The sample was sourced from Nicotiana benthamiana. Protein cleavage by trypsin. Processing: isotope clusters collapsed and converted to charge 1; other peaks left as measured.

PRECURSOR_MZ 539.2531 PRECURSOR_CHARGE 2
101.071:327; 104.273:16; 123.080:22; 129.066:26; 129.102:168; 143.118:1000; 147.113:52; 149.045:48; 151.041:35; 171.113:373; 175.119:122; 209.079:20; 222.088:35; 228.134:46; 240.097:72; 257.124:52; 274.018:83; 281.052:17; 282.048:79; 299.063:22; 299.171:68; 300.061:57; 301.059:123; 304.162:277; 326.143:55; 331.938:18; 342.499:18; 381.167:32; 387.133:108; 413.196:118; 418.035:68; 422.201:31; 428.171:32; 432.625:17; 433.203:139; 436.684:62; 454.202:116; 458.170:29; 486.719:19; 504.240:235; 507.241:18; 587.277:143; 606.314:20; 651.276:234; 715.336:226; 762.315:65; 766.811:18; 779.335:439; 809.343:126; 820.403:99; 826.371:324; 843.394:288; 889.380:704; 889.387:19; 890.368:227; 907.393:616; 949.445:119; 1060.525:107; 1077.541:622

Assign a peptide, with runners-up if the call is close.
AVQQM(+15.99)AEER (prob. 99%)

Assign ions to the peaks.
101.071 = immonium Q, 143.118 = a2, 171.113 = b2, 175.119 = y1, 228.134 = internal VQ, 257.124 = internal QQ, 299.171 = b3, 304.162 = y2, 326.143 = y5 2+, 381.167 = y6-H2O 2+, 422.201 = y7-CH4SO 2+, 433.203 = y3, 454.202 = y7 2+, 504.240 = y4, 587.277 = y5-CH4SO, 651.276 = y5, 715.336 = y6-CH4SO, 762.315 = y6-NH3, 779.335 = y6, 843.394 = y7-CH4SO, 889.380 = y7-H2O, 890.368 = y7-NH3, 907.393 = y7

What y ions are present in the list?
y1, y2, y3, y4, y5, y6 and y7.